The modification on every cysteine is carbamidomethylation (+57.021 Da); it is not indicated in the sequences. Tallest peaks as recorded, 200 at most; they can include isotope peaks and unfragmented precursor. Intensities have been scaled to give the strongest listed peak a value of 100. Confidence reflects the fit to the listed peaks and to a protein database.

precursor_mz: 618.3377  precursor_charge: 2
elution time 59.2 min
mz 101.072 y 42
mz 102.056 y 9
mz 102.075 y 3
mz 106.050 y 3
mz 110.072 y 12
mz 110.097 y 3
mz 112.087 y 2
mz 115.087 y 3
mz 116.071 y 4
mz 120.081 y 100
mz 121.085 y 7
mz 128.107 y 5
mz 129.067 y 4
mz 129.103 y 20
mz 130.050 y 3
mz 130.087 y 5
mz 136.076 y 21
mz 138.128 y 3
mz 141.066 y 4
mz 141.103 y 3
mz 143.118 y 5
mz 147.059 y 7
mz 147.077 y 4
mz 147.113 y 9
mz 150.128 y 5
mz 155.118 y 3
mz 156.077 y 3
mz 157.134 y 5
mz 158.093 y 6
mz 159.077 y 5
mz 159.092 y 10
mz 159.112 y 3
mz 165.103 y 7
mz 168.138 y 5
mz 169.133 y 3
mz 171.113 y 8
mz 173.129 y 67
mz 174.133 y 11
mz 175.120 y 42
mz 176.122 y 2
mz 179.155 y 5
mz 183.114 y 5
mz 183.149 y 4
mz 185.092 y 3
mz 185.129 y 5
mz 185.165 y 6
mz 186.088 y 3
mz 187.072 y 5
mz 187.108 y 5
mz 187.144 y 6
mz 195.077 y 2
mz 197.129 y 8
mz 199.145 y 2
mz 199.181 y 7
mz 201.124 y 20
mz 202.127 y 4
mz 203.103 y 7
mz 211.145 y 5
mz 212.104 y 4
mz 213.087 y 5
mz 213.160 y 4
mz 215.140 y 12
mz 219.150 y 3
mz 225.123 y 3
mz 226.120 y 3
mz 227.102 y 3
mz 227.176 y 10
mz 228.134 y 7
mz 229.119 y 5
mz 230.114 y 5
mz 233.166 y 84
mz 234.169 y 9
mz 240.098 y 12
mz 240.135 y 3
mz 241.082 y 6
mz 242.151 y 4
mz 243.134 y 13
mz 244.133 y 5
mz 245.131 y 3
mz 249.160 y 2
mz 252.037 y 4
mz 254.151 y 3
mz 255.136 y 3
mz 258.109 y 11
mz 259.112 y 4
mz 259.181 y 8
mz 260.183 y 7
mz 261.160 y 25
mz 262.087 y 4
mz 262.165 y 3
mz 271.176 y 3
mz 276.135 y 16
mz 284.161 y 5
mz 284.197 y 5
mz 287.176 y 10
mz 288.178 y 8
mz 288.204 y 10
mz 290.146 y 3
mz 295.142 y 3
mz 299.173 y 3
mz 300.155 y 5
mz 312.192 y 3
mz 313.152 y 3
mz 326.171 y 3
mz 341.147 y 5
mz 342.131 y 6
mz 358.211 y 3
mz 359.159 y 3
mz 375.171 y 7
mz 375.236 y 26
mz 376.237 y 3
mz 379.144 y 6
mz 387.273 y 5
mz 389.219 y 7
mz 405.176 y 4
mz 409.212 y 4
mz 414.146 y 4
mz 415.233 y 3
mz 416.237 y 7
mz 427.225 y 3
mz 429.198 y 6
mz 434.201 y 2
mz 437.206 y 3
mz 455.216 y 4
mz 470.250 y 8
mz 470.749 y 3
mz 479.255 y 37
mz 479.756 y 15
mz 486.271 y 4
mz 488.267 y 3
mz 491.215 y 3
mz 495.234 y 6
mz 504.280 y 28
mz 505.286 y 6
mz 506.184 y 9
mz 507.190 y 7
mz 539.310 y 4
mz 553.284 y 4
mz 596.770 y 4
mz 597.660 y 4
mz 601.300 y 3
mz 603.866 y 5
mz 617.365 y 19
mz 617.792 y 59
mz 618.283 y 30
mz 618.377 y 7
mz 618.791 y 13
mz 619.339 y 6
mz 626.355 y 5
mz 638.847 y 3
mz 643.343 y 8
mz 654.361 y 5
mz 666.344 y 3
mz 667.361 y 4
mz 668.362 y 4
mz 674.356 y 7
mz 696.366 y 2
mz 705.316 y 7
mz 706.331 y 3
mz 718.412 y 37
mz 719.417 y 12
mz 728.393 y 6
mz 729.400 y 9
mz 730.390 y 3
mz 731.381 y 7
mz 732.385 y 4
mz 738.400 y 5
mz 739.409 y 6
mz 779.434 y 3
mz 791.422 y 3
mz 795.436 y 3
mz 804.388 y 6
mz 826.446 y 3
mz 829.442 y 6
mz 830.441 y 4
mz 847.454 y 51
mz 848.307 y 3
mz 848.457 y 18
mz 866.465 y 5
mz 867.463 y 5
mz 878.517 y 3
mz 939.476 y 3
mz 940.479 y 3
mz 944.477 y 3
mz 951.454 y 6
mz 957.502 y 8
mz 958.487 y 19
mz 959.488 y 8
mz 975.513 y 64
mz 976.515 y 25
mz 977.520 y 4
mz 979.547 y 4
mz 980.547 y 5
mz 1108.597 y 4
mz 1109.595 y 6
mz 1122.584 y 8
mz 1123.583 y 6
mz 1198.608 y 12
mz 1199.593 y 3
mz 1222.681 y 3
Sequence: LFQETLESLR (0.99)
Mods: none
Molecular formula: C55H90N14O18
Precursor error: +4.1 ppm
Matched intensity: 55%
Backbone bonds with an ion: 8 of 9
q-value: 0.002
Species: Homo sapiens
Precursor neutral mass: 1234.661 Da
Order not shown by the fragments: T5-L6
Peak annotations:
| m/z | ion |
|---|---|
| 175.120 | y(1) |
| 288.204 | y(2) |
| 375.236 | y(3) |
| 504.280 | y(4) |
| 718.412 | y(6) |
| 847.454 | y(7) |
| 975.513 | y(8) |
| 1122.584 | y(9) |
| 261.160 | b(2) |
| 389.219 | b(3) |
| 158.093 | y(1)-NH3 |
| 271.176 | y(2)-NH3 |
| 358.211 | y(3)-NH3 |
| 486.271 | y(4)-H2O |
| 829.442 | y(7)-H2O |
| 957.502 | y(8)-H2O |
| 958.487 | y(8)-NH3 |
| 479.255 | y(8)-H2O++ |
| 553.284 | y(9)-NH3++ |
| 601.300 | b(5)-H2O |
| 233.166 | a(2) |
| 173.129 | int SL-CO |
| 183.114 | int SL-H2O |
| 187.144 | int TL-CO |
| 197.129 | int TL-H2O |
| 201.124 | int SL |
| 215.140 | int TL |
| 225.123 | int LE-H2O |
| 230.114 | int QE-CO |
| 240.098 | int QE-H2O |
| 243.134 | int LE |
| 258.109 | int QE |
| 276.135 | int FQ |
| 341.147 | int QET-H2O |
| 359.159 | int QET |
| 405.176 | int FQE |
| 101.072 | immonium Q |
| 102.056 | immonium E |
| 112.087 | immonium R-NH3 |
| 120.081 | immonium F |
| 102.075 | immonium Q 13C |
| 121.085 | immonium F 13C |
| 174.133 | int SL-CO 13C |
| 176.122 | y(1) 13C |
| 202.127 | int SL 13C |
| 234.169 | a(2) 13C |
| 259.112 | int QE 13C |
| 262.165 | b(2) 13C |
| 376.237 | y(3) 13C |
| 479.756 | y(8)-H2O++ 13C |
| 505.286 | y(4) 13C |
| 719.417 | y(6) 13C |
| 830.441 | y(7)-H2O 13C |
| 848.457 | y(7) 13C |
| 959.488 | y(8)-NH3 13C |
| 976.515 | y(8) 13C |
| 977.520 | y(8) 13C2 |
| 1123.583 | y(9) 13C |

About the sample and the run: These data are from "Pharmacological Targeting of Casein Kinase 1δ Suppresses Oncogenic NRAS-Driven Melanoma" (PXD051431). The sample analysed here came from Homo sapiens. Recorded for this sample: strain: SK-MEL-103; material: cells; treatment: bait: FLAG-S-NRAS Q61R; extract: tandem affinity purification (anti-FLAG then S-protein). The protease used was trypsin. Setup: Q Exactive, HCD.